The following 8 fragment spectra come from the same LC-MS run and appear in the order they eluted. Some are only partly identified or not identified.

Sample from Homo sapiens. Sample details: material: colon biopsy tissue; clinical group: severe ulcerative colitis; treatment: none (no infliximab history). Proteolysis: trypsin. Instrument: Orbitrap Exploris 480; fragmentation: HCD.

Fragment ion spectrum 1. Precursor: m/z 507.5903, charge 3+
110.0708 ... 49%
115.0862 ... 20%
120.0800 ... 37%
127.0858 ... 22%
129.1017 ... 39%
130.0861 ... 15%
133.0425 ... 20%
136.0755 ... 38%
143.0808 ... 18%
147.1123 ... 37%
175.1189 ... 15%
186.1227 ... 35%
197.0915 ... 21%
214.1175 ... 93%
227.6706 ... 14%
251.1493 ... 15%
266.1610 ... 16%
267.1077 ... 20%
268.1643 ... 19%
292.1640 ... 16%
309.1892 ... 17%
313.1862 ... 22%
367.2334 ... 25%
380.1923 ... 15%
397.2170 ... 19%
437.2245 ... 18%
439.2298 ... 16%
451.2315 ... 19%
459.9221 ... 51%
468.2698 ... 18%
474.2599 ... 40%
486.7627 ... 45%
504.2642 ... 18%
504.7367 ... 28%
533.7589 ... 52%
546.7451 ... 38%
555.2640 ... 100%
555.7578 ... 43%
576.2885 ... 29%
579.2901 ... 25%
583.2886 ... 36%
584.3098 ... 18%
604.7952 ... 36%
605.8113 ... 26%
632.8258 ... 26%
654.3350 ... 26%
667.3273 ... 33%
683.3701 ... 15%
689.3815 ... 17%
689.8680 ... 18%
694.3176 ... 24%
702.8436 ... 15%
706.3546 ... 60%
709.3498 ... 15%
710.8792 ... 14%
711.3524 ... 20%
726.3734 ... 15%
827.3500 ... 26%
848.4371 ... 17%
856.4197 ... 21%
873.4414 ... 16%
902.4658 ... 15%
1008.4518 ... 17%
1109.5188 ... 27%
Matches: {"VNVVTC(+57.02)TK(+43.01)HTYR": "high, 85%"}
Precursor error: -4.9 ppm; Backbone bonds with an ion: 9 of 11; Order taken from the database: T7-K8, T10-Y11
Fragment assignments: 175.1189: y1, 439.2298: y3, 576.2885: y4, 848.4371: y6, 504.7367: y7^2+, 1109.5188: y8, 555.2640: y8^2+, 604.7952: y9^2+, 654.3350: y10^2+, 711.3524: y11^2+, 214.1175: b2, 313.1862: b3, 546.7451: y8-17^2+, 702.8436: y11-17^2+, 197.0915: b2-17, 583.2886: b10-18^2+, 186.1227: a2, 110.0708: immonium H, 133.0425: immonium C(cam), 136.0755: immonium Y

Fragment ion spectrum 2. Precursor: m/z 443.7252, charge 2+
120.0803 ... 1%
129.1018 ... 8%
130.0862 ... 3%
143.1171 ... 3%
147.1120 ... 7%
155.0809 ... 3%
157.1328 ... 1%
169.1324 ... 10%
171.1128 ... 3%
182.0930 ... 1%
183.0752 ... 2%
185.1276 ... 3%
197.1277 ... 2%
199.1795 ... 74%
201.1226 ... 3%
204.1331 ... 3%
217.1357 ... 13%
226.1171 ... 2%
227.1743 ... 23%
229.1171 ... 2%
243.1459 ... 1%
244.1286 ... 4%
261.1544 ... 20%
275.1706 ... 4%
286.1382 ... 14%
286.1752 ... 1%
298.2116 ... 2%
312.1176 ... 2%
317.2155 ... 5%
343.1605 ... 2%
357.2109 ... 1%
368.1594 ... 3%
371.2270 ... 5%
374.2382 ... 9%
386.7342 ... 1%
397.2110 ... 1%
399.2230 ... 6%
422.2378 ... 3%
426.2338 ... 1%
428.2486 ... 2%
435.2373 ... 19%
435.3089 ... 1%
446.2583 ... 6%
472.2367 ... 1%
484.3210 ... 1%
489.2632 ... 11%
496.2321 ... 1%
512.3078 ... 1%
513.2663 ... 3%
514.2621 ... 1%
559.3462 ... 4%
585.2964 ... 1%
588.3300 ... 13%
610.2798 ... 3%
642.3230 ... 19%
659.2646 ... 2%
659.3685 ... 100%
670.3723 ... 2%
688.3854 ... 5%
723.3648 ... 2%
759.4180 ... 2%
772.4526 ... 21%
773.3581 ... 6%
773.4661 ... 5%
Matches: {"IMGYFAGK": "high, 90%"}
Precursor error: -6.8 ppm; Backbone bonds with an ion: 7 of 7; Order taken from the database: none
Fragment assignments: 147.1120: y1, 204.1331: y2, 275.1706: y3, 422.2378: y4, 585.2964: y5, 642.3230: y6, 773.3581: y7, 129.1018: y1-18, 130.0862: y1-17, 217.1357: a2, 120.0803: immonium F

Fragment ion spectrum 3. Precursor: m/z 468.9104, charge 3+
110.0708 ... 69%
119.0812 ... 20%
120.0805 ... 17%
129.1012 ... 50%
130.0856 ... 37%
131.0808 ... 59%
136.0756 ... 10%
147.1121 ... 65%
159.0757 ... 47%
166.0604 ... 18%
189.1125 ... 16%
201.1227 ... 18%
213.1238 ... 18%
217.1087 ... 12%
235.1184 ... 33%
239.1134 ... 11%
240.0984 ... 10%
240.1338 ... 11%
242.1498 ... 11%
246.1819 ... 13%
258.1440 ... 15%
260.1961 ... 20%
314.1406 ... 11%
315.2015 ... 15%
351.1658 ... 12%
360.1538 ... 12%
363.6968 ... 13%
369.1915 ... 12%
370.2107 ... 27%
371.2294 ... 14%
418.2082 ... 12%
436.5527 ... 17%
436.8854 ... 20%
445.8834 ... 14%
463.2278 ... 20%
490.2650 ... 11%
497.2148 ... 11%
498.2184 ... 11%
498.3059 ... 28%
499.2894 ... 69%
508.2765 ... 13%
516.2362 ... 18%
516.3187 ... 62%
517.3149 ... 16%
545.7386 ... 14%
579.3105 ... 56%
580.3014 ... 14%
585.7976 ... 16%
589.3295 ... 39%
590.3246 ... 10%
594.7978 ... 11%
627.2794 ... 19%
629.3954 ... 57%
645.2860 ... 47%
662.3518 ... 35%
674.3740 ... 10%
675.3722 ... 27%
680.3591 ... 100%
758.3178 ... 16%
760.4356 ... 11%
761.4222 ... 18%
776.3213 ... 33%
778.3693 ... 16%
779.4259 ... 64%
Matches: {"(-18.01)-EKFEEMIQQIK": "very low, 35%"}
Fragment assignments: 147.1121: y1, 260.1961: y2, 629.3954: y5, 315.2015: y5^2+, 760.4356: y6, 240.1338: b2, 645.2860: b5, 776.3213: b6, 129.1012: y1-18, 130.0856: y1-17, 371.2294: y3-17, 499.2894: y4-17, 369.1915: b3-18, 627.2794: b5-18, 314.1406: b5-18^2+, 758.3178: b6-18, 120.0805: immonium F

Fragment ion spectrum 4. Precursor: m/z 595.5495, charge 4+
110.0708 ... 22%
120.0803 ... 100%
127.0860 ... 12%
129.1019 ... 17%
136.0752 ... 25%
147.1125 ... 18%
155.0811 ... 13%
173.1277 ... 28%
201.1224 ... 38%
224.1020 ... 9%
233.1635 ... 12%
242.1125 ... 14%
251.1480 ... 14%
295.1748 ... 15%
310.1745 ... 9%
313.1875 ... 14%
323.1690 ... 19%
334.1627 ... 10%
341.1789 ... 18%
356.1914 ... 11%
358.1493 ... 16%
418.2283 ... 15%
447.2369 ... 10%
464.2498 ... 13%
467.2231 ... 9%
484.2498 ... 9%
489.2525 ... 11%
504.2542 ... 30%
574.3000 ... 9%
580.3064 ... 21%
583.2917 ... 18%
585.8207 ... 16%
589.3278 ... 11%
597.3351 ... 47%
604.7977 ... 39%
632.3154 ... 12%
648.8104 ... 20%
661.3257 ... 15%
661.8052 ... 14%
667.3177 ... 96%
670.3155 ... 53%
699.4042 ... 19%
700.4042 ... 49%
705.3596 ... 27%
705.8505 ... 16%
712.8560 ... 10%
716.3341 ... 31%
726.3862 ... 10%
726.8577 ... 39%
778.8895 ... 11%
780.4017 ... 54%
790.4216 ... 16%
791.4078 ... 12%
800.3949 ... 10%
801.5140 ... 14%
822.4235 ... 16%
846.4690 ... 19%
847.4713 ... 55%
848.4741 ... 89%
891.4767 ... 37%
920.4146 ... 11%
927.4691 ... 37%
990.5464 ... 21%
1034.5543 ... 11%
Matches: {"HLK(+43.01)TKPSDEEMLFIYGHYK": "low, 45%", "HLKTK(+43.01)PSDEEMLFIYGHYK": "very low, 35%"}
These differ only in where the modification sits.
Fragment assignments (first sequence): 147.1125: y1, 310.1745: y2, 447.2369: y3, 504.2542: y4, 667.3177: y5, 334.1627: y5^2+, 780.4017: y6, 927.4691: y7, 251.1480: b2, 604.7977: b10^2+, 670.3155: b11^2+, 726.8577: b12^2+, 800.3949: b13^2+, 129.1019: y1-18, 661.8052: b11-17^2+, 295.1748: internal-KPS-18, 313.1875: internal-KPS, 358.1493: internal-YGH, 110.0708: immonium H, 120.0803: immonium F, 136.0752: immonium Y

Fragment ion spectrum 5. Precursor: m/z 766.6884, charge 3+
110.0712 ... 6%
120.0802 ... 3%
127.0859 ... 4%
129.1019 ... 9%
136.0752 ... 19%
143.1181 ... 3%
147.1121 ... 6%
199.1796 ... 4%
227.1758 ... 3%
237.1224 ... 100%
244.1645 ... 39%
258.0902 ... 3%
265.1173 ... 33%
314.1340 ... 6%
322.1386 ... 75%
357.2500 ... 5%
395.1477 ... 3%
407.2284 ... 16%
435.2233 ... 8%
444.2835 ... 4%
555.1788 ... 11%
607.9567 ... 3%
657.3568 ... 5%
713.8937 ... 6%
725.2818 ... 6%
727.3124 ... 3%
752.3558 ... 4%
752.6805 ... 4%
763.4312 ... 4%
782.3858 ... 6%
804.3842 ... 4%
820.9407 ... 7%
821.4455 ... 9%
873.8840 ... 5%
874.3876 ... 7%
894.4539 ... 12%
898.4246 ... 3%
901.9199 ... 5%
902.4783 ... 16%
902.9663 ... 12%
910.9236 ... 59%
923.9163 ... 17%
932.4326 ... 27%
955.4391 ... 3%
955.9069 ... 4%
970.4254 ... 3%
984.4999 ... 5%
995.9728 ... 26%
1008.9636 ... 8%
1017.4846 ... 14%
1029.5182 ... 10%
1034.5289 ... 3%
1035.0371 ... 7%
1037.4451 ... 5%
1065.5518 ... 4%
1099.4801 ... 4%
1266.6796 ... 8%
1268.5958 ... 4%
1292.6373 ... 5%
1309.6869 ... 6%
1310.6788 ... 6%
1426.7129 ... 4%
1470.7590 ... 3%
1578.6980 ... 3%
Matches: {"TYGLPC(+57.02)HC(+57.02)PFK(+43.01)EGTYSLPK": "moderate, 80%"}
Fragment assignments: 147.1121: y1, 244.1645: y2, 357.2500: y3, 444.2835: y4, 894.4539: y8, 1065.5518: y9, 1309.6869: y11, 932.4326: y15^2+, 1017.4846: y17^2+, 265.1173: b2, 322.1386: b3, 435.2233: b4, 129.1019: y1-18, 1292.6373: y11-17, 923.9163: y15-17^2+, 1008.9636: y17-17^2+, 237.1224: a2, 407.2284: a4, 258.0902: internal-PC(+57.02), 395.1477: internal-PC(+57.02)H, 555.1788: internal-PC(+57.02)HC(+57.02), 110.0712: immonium H, 120.0802: immonium F, 136.0752: immonium Y, 1310.6788: y11 13C

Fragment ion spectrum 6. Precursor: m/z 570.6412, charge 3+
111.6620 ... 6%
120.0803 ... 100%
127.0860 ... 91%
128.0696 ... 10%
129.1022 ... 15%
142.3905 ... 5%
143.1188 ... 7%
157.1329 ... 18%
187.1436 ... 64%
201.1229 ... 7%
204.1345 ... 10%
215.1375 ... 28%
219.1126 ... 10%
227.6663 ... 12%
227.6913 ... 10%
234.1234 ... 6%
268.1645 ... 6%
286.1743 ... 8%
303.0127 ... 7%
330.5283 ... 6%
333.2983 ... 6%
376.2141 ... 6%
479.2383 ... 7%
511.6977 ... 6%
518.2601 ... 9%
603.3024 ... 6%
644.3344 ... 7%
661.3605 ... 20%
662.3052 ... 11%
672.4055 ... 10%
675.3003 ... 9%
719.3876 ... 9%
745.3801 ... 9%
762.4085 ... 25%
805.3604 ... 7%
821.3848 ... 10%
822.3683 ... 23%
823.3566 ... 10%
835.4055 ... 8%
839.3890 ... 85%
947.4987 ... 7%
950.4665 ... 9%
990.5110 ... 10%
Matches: {"TLAFTSVDLTNK(+43.01)ATGK": "high, 90%"}
Precursor error: +1.3 ppm; Backbone bonds with an ion: 8 of 15; Order taken from the database: T1-L2, F4-V7, N11-K12, A13-T14, G15-K16
Fragment assignments: 204.1345: y2, 376.2141: y4, 661.3605: y6, 762.4085: y7, 990.5110: y9, 215.1375: b2, 286.1743: b3, 835.4055: b8, 129.1022: y1-18, 644.3344: y6-17, 745.3801: y7-17, 268.1645: b3-18, 603.3024: b6-18, 187.1436: a2, 219.1126: internal-AF, 120.0803: immonium F

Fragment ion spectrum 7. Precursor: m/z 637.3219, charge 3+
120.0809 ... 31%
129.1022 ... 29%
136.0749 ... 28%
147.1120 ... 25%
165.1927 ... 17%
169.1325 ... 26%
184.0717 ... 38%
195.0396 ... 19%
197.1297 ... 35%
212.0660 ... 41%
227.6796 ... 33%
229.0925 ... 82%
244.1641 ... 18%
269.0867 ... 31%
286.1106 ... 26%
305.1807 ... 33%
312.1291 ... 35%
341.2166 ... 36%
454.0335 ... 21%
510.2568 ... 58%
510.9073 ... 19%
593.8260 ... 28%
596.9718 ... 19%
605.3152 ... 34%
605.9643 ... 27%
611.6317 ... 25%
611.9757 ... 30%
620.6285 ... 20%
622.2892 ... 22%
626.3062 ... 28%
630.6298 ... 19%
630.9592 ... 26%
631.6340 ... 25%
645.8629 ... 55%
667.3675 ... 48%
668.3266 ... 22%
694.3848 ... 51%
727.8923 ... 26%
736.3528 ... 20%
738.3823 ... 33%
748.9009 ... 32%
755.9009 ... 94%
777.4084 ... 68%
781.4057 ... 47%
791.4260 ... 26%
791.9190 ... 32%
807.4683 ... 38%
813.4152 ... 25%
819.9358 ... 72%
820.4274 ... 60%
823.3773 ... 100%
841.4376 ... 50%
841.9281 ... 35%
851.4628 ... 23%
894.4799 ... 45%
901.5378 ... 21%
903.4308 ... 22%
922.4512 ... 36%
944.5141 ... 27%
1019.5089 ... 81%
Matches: {"NNGAGYFLEHLAFK(+43.01)GTK": "high, 85%"}
Precursor error: -2.3 ppm; Backbone bonds with an ion: 11 of 16; Order taken from the database: L8-E9, A12-K14, G15-T16
Fragment assignments: 147.1120: y1, 305.1807: y3, 694.3848: y6, 807.4683: y7, 944.5141: y8, 593.8260: y10^2+, 667.3675: y11^2+, 748.9009: y12^2+, 777.4084: y13^2+, 841.4376: y15^2+, 229.0925: b2, 286.1106: b3, 129.1022: y1-18, 212.0660: b2-17, 269.0867: b3-17, 823.3773: b15-17^2+, 120.0809: immonium F, 136.0749: immonium Y

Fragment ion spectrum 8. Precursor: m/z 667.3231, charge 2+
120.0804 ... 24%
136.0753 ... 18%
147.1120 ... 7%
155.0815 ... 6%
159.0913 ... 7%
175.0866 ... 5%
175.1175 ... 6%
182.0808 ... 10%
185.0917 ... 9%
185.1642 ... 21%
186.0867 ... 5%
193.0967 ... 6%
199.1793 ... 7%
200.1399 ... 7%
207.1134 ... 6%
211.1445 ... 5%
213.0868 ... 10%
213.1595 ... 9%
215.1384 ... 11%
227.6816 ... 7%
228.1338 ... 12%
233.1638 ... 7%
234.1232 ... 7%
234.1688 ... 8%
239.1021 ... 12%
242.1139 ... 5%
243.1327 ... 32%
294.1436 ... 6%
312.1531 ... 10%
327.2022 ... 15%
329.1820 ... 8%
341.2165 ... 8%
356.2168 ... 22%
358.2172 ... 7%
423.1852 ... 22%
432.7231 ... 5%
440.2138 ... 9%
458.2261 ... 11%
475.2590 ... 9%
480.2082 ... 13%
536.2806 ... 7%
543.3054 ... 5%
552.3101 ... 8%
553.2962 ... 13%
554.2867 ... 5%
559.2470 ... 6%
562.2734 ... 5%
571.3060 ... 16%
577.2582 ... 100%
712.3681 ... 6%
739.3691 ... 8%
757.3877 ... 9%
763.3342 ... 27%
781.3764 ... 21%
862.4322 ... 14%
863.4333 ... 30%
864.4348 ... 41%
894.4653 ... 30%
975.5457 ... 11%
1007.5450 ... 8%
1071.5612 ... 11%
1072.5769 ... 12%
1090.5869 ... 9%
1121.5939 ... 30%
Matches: {"ETVQLWPGPSGY": "very high, 99%"}
Precursor error: -2.5 ppm; Backbone bonds with an ion: 7 of 11; Order taken from the database: E1-Q4, P9-S10
Fragment assignments: 182.0808: y1, 239.1021: y2, 423.1852: y4, 480.2082: y5, 577.2582: y6, 763.3342: y7, 458.2261: b4, 571.3060: b5, 757.3877: b6, 559.2470: y6-18, 213.0868: b2-18, 312.1531: b3-18, 440.2138: b4-18, 553.2962: b5-18, 554.2867: b5-17, 739.3691: b6-18, 242.1139: internal-GPS, 329.1820: internal-TVQ, 341.2165: internal-VQL, 136.0753: immonium Y, 159.0913: immonium W